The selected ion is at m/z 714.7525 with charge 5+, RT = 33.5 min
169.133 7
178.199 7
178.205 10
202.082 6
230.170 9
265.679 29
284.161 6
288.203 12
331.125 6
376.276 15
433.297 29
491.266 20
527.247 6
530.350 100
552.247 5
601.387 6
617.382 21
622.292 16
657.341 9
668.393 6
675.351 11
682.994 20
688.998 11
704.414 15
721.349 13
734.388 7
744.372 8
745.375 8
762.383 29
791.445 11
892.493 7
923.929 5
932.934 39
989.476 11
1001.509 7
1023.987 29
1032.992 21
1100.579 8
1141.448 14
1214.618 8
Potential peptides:
1. [TMT6plex]-SSSPSSPAAVNHHSSSDISPVSNESTSSSPGK[TMT6plex], near certain
Mods: a TMT 6/10/11-plex tag on the N-terminus and a TMT 6/10/11-plex tag on K32 | Formula: C141[13C]8H239N41[15N]2O58 | Precursor error: -0.6 ppm | Explained intensity: 84% | Species: Mus musculus
Peak assignments: 202.082 -> SN internal, 230.170 -> cleaved tag, 265.679 -> y3^2, 284.161 -> SPV internal, 331.125 -> SNE internal, 376.276 -> y1, 433.297 -> y2, 491.266 -> b3, 527.247 -> PVSNE internal, 530.350 -> y3, 617.382 -> y4, 622.292 -> b17^3, 657.341 -> b5-H2O, 675.351 -> b5, 688.998 -> b19^3, 704.414 -> y5, 721.349 -> b20^3, 734.388 -> a6, 744.372 -> b6-H2O, 762.383 -> b6, 791.445 -> y6, 892.493 -> y7, 923.929 -> b17-H2O^2, 932.934 -> b17^2, 989.476 -> b18^2, 1001.509 -> b9, 1023.987 -> b19-H2O^2, 1032.992 -> b19^2, 1100.579 -> b10, 1214.618 -> b11

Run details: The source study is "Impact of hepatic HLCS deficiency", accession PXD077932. Source species: Mus musculus. Sample conditions: run type: fraction series; material: liver; genotype: Hlcs floxed; time: 24 h fasted; tmt mix: eGFP-injected control and iCre-injected Hlcs liver knockout; fraction: 19. Digestion protease: trypsin. MS instrument: Orbitrap Fusion Lumos | fragmentation: HCD.